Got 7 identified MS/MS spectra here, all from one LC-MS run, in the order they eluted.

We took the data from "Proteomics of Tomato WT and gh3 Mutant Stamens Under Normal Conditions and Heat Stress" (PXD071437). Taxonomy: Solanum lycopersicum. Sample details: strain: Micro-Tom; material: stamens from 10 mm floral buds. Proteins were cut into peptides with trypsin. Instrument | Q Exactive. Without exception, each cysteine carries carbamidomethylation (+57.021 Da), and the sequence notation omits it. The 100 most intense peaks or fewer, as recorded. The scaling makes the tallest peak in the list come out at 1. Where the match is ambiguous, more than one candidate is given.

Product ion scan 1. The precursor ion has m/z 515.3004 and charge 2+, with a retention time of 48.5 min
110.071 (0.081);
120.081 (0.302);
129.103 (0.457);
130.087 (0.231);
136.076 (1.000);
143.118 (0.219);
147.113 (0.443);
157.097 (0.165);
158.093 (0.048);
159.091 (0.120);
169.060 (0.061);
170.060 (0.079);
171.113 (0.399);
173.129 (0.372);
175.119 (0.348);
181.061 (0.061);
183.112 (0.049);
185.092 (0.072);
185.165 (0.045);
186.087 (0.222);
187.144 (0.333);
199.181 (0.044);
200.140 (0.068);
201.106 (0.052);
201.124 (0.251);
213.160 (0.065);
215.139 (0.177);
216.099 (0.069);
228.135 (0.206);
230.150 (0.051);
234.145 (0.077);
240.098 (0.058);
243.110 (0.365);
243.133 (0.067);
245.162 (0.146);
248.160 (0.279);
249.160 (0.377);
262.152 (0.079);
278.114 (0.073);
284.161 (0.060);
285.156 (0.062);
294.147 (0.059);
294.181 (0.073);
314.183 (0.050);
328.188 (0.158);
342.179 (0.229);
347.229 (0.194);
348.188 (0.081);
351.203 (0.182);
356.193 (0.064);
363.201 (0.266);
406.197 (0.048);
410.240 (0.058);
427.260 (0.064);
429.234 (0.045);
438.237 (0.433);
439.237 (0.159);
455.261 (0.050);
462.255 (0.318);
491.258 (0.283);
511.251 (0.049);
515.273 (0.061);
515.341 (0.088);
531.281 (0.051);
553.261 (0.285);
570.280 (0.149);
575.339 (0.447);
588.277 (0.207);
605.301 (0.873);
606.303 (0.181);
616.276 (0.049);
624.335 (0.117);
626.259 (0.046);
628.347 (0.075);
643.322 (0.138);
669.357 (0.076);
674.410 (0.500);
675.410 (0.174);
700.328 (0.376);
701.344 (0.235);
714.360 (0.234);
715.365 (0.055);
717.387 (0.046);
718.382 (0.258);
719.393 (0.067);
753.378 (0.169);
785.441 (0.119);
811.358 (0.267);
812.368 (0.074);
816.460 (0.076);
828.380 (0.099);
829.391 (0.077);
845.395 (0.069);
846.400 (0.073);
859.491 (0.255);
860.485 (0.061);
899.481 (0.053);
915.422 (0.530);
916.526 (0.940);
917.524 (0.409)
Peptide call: IGGQVLDVTK, probability 0.99
Bonds covered: 8 of 9; Order not shown by the fragments: I1-G2
Marked peaks: y1-H2O 129.103 | y1-NH3 130.087 | a2 143.118 | y1 147.113 | b2 171.113 | a3 200.140 | b3 228.135 | y2-H2O 230.150 | int. GGQ 243.110 | y2 248.160 | int. GQV 285.156 | int. VLD 328.188 | int. GGQV 342.179 | y3 347.229 | b4 356.193 | int. LDVT 429.234 | b5-NH3 438.237 | b5-NH3 M+1 439.237 | b5 455.261 | y4 462.255 | y5 575.339 | y6 674.410 | y6 M+1 675.410 | y7-NH3 785.441 | y8 859.491 | y9-NH3 899.481

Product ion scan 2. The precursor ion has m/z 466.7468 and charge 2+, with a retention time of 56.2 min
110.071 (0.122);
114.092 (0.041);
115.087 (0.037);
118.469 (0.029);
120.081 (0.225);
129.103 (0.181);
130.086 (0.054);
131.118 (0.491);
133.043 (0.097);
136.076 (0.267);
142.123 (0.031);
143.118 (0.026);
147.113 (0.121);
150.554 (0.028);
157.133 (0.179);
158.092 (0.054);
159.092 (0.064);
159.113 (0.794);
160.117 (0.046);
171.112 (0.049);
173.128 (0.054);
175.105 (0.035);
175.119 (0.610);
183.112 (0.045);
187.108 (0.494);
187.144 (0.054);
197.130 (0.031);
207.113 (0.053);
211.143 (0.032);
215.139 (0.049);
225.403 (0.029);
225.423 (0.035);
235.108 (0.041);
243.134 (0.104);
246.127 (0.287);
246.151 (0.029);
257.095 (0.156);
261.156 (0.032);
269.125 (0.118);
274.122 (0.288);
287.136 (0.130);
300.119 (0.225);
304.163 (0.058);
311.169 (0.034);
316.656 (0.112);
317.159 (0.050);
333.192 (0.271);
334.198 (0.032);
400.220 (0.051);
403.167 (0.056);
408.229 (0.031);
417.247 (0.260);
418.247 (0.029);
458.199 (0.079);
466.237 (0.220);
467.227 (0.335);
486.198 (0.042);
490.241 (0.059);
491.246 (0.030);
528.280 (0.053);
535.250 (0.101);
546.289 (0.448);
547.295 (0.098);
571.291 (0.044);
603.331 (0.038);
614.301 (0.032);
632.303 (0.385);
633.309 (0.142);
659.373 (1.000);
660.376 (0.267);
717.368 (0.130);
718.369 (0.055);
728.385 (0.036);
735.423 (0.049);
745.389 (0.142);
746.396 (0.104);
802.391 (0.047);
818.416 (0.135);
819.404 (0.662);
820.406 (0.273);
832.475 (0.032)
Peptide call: LCLEIER, probability 0.99
Bonds covered: 6 of 6; Order not shown by the fragments: none
Marked peaks: C(cam) immonium 133.043 | y1-NH3 158.092 | y1 175.119 | a2 246.127 | b2 274.122 | y2-NH3 287.136 | y2 304.163 | y3-NH3 400.220 | int. CLE 403.167 | y3 417.247 | y3 M+1 418.247 | y4-H2O 528.280 | y4 546.289 | y4 M+1 547.295 | y5 659.373 | y5 M+1 660.376 | y6 819.404 | y6 M+1 820.406

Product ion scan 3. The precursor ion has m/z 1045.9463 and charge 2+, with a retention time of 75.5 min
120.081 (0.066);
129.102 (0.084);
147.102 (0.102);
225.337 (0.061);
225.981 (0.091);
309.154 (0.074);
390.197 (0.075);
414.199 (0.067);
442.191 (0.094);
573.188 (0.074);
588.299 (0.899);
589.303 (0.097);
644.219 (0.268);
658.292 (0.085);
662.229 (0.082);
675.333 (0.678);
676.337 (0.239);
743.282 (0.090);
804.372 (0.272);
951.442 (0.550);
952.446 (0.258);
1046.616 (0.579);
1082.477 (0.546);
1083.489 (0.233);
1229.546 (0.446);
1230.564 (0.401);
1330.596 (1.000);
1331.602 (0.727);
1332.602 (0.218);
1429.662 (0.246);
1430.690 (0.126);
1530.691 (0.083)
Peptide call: ADDGSDTVTFMFESPTQDK, probability 0.99
Bonds covered: 10 of 18; Order not shown by the fragments: A1-D6, P15-T16, Q17-K19
Marked peaks: F immonium 120.081 | y1-H2O 129.102 | y3 390.197 | int. SPTQ 414.199 | int. PTQD 442.191 | y5 588.299 | y5 M+1 589.303 | b7-H2O 644.219 | b7 662.229 | y6 675.333 | y6 M+1 676.337 | b8-H2O 743.282 | y7 804.372 | y8 951.442 | y8 M+1 952.446 | y9 1082.477 | y9 M+1 1083.489 | y10 1229.546 | y11 1330.596 | y11 M+1 1331.602 | y11 M+2 1332.602 | y12 1429.662 | y13 1530.691

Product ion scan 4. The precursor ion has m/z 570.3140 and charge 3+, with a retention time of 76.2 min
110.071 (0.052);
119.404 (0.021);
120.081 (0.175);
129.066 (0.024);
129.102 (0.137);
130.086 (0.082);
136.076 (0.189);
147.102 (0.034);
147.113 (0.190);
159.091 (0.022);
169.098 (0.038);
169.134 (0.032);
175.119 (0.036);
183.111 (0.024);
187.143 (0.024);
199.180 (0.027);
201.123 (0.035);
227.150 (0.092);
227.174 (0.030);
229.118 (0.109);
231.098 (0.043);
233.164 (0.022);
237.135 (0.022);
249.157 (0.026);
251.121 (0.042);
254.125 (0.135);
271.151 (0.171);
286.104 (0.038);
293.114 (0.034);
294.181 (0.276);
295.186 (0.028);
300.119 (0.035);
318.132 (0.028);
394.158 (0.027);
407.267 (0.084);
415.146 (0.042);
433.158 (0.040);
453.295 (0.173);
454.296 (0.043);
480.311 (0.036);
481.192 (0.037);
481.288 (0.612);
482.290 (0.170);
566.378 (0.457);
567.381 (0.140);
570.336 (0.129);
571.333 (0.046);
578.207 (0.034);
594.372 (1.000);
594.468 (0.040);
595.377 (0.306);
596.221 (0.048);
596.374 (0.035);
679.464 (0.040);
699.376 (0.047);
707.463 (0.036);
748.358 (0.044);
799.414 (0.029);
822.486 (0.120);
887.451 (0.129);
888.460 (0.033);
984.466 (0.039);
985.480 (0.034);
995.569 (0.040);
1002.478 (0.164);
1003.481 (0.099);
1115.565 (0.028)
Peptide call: NRPIIIDSTEYIFK, probability 0.99
Bonds covered: 9 of 13; Order not shown by the fragments: N1-R2, P3-I4, S8-T9, E10-Y11
Marked peaks: F immonium 120.081 | y1-H2O 129.102 | y1-NH3 130.086 | Y immonium 136.076 | y1 147.113 | int. II-CO 199.180 | int. ID-CO 201.123 | int. II 227.174 | int. ID 229.118 | int. TE 231.098 | b2-NH3 254.125 | b2 271.151 | int. EY 293.114 | y2 294.181 | y2 M+1 295.186 | int. STE-H2O 300.119 | int. STE 318.132 | int. TEY 394.158 | y3 407.267 | int. DSTE 433.158 | a4 453.295 | a4 M+1 454.296 | int. STEY 481.192 | b4 481.288 | b4 M+1 482.290 | a5 566.378 | a5 M+1 567.381 | b5 594.372 | b5 M+1 595.377 | b5 M+2 596.374 | a6 679.464 | y5 699.376 | b6 707.463 | b7 822.486 | y7 887.451 | y7 M+1 888.460 | y8-H2O 984.466 | y8 1002.478 | y8 M+1 1003.481 | y9 1115.565

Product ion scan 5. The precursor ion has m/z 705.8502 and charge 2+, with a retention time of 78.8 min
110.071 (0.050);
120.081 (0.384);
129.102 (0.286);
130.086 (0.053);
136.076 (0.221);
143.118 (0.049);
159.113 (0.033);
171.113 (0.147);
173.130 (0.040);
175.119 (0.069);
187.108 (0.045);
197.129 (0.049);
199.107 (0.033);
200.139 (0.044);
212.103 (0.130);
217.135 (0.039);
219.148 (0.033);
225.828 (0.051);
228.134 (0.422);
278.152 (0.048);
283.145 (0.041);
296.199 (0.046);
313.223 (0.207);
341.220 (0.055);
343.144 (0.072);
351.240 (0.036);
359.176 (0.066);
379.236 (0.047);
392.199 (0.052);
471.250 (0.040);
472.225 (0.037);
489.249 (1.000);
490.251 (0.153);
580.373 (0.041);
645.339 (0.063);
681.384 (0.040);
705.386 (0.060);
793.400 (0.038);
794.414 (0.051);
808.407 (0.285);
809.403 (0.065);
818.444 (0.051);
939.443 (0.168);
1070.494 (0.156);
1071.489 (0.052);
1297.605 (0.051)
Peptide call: IGGLMMYGVPNMK, probability 0.99
Bonds covered: 10 of 12; Order not shown by the fragments: G8-V9, M12-K13
Marked peaks: y1-H2O 129.102 | y1-NH3 130.086 | Y immonium 136.076 | a2 143.118 | b2 171.113 | int. VP 197.129 | a3 200.139 | int. PN 212.103 | b3 228.134 | y2 278.152 | a4 313.223 | b4 341.220 | int. PNM 343.144 | int. GGLM 359.176 | y3 392.199 | y4-NH3 472.225 | y4 489.249 | y4 M+1 490.251 | y6 645.339 | y7 808.407 | y7 M+1 809.403 | y8 939.443 | y9 1070.494 | y9 M+1 1071.489 | y12 1297.605

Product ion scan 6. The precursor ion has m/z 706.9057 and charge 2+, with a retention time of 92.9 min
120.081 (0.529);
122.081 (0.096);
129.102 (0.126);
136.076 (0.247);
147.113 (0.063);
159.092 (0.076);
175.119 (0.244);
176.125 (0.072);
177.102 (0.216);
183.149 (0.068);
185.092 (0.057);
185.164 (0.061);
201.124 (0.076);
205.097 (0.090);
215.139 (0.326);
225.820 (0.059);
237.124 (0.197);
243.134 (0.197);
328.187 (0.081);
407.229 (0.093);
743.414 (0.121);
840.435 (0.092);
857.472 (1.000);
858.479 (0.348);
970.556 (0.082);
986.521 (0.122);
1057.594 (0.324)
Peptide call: ELLSLPLTELER, probability 0.90
Bonds covered: 5 of 11; Order not shown by the fragments: E1-L2, P6-E11
Marked peaks: y1 175.119 | y1 M+1 176.125 | int. LS 201.124 | a2 215.139 | b2 243.134 | y7 857.472 | y7 M+1 858.479 | y8 970.556 | y9 1057.594

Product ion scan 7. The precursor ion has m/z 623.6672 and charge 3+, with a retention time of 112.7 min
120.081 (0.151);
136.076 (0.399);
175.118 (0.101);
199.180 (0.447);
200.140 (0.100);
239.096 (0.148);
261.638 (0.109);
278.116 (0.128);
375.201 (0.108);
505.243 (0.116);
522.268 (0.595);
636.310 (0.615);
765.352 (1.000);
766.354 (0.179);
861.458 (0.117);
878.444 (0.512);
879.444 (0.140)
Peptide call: ILFNLYNLLENPYSR, probability 0.90
Bonds covered: 5 of 14; Order not shown by the fragments: I1-L8, P12-S14
Marked peaks: F immonium 120.081 | Y immonium 136.076 | y1 175.118 | a2 199.180 | y4(2+) 261.638 | int. YN 278.116 | int. LFN 375.201 | y4-NH3 505.243 | y4 522.268 | y5 636.310 | y6 765.352 | y6 M+1 766.354 | b7-NH3 861.458 | y7 878.444 | y7 M+1 879.444